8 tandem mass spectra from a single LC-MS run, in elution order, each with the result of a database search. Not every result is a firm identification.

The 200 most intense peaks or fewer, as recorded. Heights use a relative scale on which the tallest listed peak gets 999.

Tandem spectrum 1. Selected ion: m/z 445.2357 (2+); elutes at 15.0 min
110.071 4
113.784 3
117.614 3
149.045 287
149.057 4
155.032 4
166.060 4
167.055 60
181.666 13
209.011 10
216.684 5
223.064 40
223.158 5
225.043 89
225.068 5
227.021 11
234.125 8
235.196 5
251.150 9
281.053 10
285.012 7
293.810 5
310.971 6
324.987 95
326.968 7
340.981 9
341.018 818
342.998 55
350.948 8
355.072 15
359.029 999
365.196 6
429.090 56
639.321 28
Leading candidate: LHPTEHR
Match confidence: about even, 60%
Identified fragments: 639.32 [y(5)], 251.15 [b(2)], 223.16 [a(2)], 110.07 [immonium H]

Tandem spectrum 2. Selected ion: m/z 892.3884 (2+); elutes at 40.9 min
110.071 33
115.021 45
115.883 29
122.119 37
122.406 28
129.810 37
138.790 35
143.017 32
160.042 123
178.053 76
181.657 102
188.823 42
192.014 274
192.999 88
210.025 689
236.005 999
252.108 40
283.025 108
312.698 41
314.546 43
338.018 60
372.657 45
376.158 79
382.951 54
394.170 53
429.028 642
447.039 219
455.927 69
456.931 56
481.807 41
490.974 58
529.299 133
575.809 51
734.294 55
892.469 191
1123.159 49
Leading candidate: GGHDC(+57.02)VVYDHDPDAVK
Match confidence: about even, 60%
Identified fragments: 529.30 [y(5)], 734.29 [b(13)++], 252.11 [b(3)], 110.07 [immonium H]

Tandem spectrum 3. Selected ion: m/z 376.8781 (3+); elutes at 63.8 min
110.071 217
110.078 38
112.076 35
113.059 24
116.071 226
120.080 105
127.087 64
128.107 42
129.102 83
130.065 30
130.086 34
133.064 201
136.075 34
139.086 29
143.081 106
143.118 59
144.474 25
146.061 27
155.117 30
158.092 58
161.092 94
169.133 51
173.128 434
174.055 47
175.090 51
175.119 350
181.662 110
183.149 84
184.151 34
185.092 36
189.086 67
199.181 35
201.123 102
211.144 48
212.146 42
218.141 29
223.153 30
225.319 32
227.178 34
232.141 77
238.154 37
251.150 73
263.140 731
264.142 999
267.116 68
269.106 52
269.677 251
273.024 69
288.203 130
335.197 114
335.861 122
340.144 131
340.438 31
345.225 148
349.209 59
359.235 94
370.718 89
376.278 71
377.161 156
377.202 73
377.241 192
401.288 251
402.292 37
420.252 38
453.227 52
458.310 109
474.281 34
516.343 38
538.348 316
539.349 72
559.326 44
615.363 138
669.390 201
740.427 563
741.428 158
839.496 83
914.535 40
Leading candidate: STTVAMHLLR
Match confidence: almost certain, 99%
Calculated mass: 1127.6121 Da | Bonds covered: 8 of 9 | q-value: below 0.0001 | Protein: CinA-like protein (cinA, P9WPE3)
Identified fragments: 740.43 [y(6)], 175.12 [y(1)], 538.35 [y(4)], 269.68 [y(4)++], 401.29 [y(3)], 110.07 [immonium H], 669.39 [y(5)], 741.43 [y(6) isotope], 340.14 [int. AMH], 288.20 [y(2)], 335.20 [y(5)++], 161.09 [a(2)], 370.72 [y(6)++], 839.50 [y(7)], 539.35 [y(4) isotope], 189.09 [b(2)], 158.09 [y(1)-NH3], 453.23 [int. AMHL], 420.25 [y(7)++], 402.29 [y(3) isotope]

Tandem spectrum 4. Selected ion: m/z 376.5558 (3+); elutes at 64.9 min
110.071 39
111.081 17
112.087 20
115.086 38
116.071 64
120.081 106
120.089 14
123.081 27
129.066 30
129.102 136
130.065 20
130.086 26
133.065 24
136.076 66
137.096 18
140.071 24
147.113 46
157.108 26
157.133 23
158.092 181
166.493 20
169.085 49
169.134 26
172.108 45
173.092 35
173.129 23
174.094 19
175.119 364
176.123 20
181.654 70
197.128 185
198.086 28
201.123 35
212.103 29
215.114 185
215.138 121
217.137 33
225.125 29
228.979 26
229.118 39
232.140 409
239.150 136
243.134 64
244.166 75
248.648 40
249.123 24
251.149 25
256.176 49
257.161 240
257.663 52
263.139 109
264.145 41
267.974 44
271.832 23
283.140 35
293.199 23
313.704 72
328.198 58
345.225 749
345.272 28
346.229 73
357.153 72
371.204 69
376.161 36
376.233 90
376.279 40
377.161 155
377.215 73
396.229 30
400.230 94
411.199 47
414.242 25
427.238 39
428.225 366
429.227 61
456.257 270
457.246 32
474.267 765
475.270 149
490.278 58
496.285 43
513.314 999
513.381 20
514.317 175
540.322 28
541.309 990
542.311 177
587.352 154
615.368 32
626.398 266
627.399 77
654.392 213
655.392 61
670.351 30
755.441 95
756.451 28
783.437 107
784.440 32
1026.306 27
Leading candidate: VRDGLLEIGR
Match confidence: almost certain, 99%
Calculated mass: 1126.6459 Da | Bonds covered: 8 of 9 | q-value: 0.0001 | Protein: DNA polymerase III subunit alpha (dnaE1, P9WNT7)
Identified fragments: 513.31 [a(5)], 541.31 [b(5)], 474.27 [y(4)], 345.23 [y(3)], 232.14 [y(2)], 428.23 [b(4)], 175.12 [y(1)], 456.26 [y(4)-H2O], 626.40 [a(6)], 654.39 [b(6)], 215.11 [y(2)-NH3], 158.09 [y(1)-NH3], 542.31 [b(5) isotope], 514.32 [a(5) isotope], 587.35 [y(5)], 475.27 [y(4) isotope], 239.15 [b(2)-NH3], 215.14 [int. LE-CO], 783.44 [b(7)], 120.08 [b(2)-NH3++], 755.44 [a(7)], 400.23 [a(4)], 627.40 [a(6) isotope], 346.23 [y(3) isotope], 371.20 [b(3)], 243.13 [int. LE], 429.23 [b(4) isotope], 655.39 [b(6) isotope], 328.20 [y(3)-NH3], 256.18 [b(2)], 411.20 [b(4)-NH3], 784.44 [b(7) isotope], 225.13 [int. LE-H2O], 756.45 [a(7) isotope], 157.11 [y(1)-H2O], 112.09 [immonium R-NH3], 176.12 [y(1) isotope]

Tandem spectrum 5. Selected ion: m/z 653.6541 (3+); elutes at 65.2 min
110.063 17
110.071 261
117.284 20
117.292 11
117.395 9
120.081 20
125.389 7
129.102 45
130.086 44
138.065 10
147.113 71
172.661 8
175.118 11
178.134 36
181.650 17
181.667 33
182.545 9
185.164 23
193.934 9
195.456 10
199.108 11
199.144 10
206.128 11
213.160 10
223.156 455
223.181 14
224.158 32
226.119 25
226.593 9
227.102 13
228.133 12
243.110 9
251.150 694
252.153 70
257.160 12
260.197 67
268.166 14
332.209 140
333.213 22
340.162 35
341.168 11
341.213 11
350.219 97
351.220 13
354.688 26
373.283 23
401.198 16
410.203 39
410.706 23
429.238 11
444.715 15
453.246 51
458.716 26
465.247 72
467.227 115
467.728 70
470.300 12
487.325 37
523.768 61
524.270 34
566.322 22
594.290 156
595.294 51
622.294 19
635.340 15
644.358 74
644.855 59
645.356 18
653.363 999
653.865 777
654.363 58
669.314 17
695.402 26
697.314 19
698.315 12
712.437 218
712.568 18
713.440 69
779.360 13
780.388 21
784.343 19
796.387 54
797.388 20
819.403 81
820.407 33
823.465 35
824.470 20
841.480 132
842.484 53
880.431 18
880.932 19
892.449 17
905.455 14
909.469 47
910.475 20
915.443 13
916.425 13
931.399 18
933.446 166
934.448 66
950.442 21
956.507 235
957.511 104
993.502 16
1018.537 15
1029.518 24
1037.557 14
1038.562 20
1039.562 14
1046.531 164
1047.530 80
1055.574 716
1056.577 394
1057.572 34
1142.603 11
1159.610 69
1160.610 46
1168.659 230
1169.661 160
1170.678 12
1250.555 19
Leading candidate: KQPGAQVFATFDGDGQHR
Match confidence: highly likely, 90%
Calculated mass: 1957.9395 Da | Bonds covered: 6 of 17 | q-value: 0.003 | Protein: Possible transferase (Possibly glycosyltransferase) (Rv3631, O06376)
Identified fragments: 110.07 [immonium H], 465.25 [b(5)-NH3], 120.08 [b(2)-H2O++], 1250.56 [y(11)], 784.34 [y(7)], 931.40 [y(8)], 669.31 [y(6)], 257.16 [b(2)], 175.12 [y(1)]
Looks chimeric with: HLVDEPQNLIK (2+, m/z 653.36): 147.11 [y(1)], 251.15 [b(2)], 260.20 [y(2)], 350.22 [b(3)], 373.28 [y(3)], 487.33 [y(4)], 594.29 [b(5)], 712.44 [y(6)], 819.40 [b(7)], 841.48 [y(7)], 933.45 [b(8)], 956.51 [y(8)], 1046.53 [b(9)], 1055.57 [y(9)], 1159.61 [b(10)], 1168.66 [y(10)]

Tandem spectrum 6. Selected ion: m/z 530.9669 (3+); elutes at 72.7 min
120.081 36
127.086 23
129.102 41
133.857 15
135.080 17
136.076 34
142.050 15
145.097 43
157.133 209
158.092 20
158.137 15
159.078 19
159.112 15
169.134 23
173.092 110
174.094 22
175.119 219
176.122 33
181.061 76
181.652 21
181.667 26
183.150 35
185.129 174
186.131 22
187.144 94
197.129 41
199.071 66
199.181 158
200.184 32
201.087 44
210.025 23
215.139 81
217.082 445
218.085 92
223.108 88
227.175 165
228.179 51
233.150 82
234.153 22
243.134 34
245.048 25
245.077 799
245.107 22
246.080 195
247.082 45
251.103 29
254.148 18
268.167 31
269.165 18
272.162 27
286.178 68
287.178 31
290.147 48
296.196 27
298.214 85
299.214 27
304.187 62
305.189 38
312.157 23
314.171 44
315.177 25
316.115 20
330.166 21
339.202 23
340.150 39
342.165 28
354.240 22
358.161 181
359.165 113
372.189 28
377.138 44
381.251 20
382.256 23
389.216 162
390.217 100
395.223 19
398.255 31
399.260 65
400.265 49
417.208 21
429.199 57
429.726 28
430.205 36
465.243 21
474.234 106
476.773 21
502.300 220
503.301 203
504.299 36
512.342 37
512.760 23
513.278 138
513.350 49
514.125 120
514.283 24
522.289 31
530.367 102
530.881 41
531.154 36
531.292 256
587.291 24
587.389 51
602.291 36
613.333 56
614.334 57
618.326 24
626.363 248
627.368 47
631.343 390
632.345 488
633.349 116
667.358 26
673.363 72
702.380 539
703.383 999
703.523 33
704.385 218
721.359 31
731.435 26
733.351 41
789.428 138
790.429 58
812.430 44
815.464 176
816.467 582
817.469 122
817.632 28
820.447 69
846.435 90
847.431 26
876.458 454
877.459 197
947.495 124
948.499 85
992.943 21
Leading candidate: IAPVVTPTPLQPSDR
Match confidence: highly likely, 90%
Calculated mass: 1589.8777 Da | Bonds covered: 7 of 14 | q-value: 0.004 | Protein: L-threonine dehydratase biosynthetic IlvA (ilvA, P9WG95)
Identified fragments: 175.12 [y(1)], 157.13 [a(2)], 185.13 [b(2)], 474.23 [y(4)], 290.15 [y(2)], 812.43 [y(7)], 602.29 [y(5)], 176.12 [y(1) isotope], 186.13 [b(2) isotope], 158.09 [y(1)-NH3], 381.25 [b(4)], 158.14 [a(2) isotope]
Looks chimeric with: DELAEIVDR (2+, m/z 530.27): 245.08 [b(2)], 358.16 [b(3)], 389.22 [y(3)], 429.20 [b(4)], 502.30 [y(4)], 631.34 [y(5)], 702.38 [y(6)], 815.46 [y(7)]

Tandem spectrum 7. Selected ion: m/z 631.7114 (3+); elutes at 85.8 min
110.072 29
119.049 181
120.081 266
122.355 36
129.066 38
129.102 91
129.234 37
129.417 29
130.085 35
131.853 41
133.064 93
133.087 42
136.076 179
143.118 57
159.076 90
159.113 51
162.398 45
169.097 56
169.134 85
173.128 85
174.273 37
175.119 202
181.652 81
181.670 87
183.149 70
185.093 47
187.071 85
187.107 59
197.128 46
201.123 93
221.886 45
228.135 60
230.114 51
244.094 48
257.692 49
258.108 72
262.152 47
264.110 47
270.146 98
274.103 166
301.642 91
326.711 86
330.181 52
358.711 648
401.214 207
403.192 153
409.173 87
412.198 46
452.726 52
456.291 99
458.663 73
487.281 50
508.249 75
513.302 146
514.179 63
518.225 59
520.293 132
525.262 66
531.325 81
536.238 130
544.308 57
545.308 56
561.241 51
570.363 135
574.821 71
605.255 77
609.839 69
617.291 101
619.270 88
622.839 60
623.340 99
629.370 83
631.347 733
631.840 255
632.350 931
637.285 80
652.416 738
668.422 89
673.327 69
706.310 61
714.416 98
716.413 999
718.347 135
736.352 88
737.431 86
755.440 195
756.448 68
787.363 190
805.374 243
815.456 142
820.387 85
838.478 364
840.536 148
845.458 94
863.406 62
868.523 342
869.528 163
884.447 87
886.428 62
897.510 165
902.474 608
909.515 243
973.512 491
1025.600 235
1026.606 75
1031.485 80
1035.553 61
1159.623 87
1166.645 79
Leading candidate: RVVVVDSLPLTGLGKPDK
Match confidence: highly likely, 90%
Calculated mass: 1892.1095 Da | Bonds covered: 6 of 17 | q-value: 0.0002 | Protein: Medium/long-chain-fatty-acid--CoA ligase FadD8 (fadD8, O06417)
Identified fragments: 868.52 [b(8)], 120.08 [b(2)-NH3++], 1025.60 [y(10)], 755.44 [b(7)], 869.53 [b(8) isotope], 513.30 [y(10)++], 815.46 [y(8)], 714.42 [y(7)], 129.10 [y(1)-H2O], 737.43 [b(7)-H2O], 531.33 [b(10)-NH3++], 1026.61 [y(10) isotope], 756.45 [b(7) isotope], 544.31 [y(5)], 487.28 [y(4)], 130.09 [y(1)-NH3]
Looks chimeric with: TGDYVTVSVAGEPVM(+15.99)VVR (3+, m/z 632.32): 159.08 [b(2)], 175.12 [y(1)], 274.10 [b(3)], 520.29 [y(4)], 536.24 [b(5)], 637.29 [b(6)], 716.41 [y(6)], 736.35 [b(7)], 845.46 [y(7)], 902.47 [y(8)], 973.51 [y(9)]

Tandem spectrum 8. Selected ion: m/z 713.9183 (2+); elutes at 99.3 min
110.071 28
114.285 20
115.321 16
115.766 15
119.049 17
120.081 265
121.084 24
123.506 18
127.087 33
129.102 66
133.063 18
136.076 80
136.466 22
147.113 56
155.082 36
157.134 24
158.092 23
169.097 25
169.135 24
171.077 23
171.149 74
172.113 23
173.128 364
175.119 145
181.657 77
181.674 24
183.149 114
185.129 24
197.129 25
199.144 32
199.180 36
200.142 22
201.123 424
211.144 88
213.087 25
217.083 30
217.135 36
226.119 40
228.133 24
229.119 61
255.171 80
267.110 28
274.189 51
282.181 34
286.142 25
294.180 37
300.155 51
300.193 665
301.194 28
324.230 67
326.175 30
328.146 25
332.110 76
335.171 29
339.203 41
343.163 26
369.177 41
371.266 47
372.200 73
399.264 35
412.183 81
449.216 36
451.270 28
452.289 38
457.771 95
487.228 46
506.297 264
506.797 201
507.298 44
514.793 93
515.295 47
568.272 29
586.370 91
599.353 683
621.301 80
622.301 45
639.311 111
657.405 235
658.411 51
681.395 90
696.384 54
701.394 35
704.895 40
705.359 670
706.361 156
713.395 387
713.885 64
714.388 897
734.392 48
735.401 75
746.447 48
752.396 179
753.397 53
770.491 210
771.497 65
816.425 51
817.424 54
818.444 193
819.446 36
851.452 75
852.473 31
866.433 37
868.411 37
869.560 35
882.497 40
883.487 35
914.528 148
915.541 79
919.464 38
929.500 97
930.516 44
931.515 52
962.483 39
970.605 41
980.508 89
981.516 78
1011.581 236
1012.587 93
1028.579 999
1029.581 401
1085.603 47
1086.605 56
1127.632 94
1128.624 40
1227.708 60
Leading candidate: TVVVPLLPAQDFK
Match confidence: almost certain, 99%
Calculated mass: 1425.8232 Da | Bonds covered: 8 of 12 | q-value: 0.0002 | Protein: Phosphoribosylamine--glycine ligase (purD, P9WHM9)
Identified fragments: 1028.58 [y(9)], 705.36 [y(6)], 300.19 [b(3)], 201.12 [b(2)], 1029.58 [y(9) isotope], 173.13 [a(2)], 120.08 [immonium F], 818.44 [y(7)], 706.36 [y(6) isotope], 183.15 [int. PL-CO], 1127.63 [y(10)], 514.79 [y(9)++], 211.14 [int. PL], 412.18 [int. PAQD], 171.15 [int. VV-CO], 324.23 [int. PLL], 129.10 [y(1)-H2O], 147.11 [y(1)], 931.52 [y(8)], 515.30 [y(9)++ isotope], 371.27 [a(4)], 294.18 [y(2)], 819.45 [y(7) isotope], 399.26 [b(4)], 282.18 [b(3)-H2O], 199.14 [int. VV], 301.19 [b(3) isotope], 197.13 [int. VP], 169.10 [int. PA], 121.08 [immonium F isotope], 169.14 [int. VP-CO]

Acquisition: The sample material stems from Mycobacterium tuberculosis H37Rv. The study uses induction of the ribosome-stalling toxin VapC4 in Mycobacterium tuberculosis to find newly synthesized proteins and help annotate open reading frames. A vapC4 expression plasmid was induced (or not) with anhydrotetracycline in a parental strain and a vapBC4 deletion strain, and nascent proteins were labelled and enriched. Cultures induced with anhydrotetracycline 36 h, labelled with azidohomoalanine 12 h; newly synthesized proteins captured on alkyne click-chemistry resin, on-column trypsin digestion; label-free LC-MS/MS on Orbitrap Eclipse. Protease: trypsin. The instrument used was Orbitrap Eclipse.